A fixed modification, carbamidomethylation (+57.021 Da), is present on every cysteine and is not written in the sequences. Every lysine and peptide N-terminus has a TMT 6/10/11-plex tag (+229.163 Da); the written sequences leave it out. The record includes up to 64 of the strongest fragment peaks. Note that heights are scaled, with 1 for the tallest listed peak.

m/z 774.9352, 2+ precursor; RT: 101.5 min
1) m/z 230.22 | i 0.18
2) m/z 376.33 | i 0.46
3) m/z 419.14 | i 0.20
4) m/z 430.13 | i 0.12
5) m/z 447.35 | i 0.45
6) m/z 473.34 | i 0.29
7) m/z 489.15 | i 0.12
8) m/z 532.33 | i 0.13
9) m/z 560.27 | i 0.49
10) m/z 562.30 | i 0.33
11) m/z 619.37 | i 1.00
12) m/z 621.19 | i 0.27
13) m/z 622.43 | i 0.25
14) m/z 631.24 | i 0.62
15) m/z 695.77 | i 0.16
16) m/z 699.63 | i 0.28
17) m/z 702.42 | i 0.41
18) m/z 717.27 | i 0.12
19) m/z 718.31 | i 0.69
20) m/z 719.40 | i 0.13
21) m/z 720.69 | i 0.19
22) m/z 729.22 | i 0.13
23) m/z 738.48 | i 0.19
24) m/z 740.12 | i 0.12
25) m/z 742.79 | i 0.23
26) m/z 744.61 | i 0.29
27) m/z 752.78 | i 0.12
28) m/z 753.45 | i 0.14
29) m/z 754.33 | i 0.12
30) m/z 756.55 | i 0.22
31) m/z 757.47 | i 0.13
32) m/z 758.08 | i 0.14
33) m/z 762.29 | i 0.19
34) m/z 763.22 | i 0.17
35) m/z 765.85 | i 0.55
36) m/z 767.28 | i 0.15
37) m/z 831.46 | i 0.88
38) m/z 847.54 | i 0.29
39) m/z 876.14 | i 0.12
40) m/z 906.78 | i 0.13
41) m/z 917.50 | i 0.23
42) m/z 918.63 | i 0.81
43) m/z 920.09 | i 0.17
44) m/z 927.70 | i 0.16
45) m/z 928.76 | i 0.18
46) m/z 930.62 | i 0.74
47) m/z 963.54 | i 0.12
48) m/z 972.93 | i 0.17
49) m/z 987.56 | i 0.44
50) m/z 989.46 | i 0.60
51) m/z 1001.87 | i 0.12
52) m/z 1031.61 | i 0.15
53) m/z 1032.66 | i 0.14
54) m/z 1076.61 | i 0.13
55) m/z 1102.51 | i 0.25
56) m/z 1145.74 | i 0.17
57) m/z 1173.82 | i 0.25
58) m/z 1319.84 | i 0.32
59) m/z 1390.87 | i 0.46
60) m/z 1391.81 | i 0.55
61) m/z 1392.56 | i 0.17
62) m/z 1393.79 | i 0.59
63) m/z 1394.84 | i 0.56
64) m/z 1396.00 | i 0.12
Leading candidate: GCLAAEVGWK
How sure: very strong, 99%
Not ruled out: none
Molecular formula: C64[13C]8H115N15[15N]2O18S
Monoisotopic mass: 1547.8536 Da
Mass error: +1.5 ppm
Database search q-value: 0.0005
Protein: 60S ribosomal protein L13a (PAPYR_5686, A0ABQ8UI61)
Location: 155-164
Taxon: Paratrimastix pyriformis
Residues the ladder does not order: G1-C2
Peak assignments: 376.33 -> y1; 419.14 -> a2; 447.35 -> b2; 532.33 -> a3; 560.27 -> b3; 562.30 -> y2; 619.37 -> y3; 631.24 -> b4; 702.42 -> b5; 718.31 -> y4; 719.40 -> y4 isotope; 765.85 -> parent-H2O^2; 831.46 -> b6; 847.54 -> y5; 918.63 -> y6; 930.62 -> b7; 987.56 -> b8; 989.46 -> y7; 1102.51 -> y8; 1173.82 -> b9

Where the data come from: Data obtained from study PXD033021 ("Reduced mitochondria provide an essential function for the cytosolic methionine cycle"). The origin of the sample is Paratrimastix pyriformis. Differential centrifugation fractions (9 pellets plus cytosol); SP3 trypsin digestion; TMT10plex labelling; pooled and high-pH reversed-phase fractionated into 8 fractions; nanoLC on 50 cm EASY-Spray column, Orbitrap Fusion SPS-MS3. Sample details: material: cells; tmt channels: differential centrifugation subcellular fractions (LOPIT). Digestion enzyme: trypsin. Which instrument and fragmentation? Orbitrap Fusion and CID. MS2 resolution: low (0.5 m/z tolerance).